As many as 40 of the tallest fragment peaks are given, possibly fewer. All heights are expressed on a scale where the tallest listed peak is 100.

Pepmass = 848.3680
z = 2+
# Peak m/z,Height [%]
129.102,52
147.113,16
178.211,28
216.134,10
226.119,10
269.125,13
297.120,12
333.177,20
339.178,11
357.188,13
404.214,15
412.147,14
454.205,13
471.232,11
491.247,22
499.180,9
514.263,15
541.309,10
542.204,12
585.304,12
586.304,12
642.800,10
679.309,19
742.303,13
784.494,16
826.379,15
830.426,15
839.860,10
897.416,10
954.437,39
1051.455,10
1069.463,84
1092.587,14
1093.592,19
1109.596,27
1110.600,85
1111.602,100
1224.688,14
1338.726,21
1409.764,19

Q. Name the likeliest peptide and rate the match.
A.
1. (pyro)-QANDSKN(deam)GAFGMSAGEK - 99%

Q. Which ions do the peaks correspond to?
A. y1-18 (129.102); y1 (147.113); a3 (269.125); b3 (297.120); y3 (333.177); y4 (404.214); b4 (412.147); y5 (491.247); b5 (499.180); y13(2+) (642.800); y7 (679.309); b7 (742.303); y8 (826.379); p-17(2+) (839.860); y9 (897.416); y10 (954.437); y11-18 (1051.455); y11 (1069.463)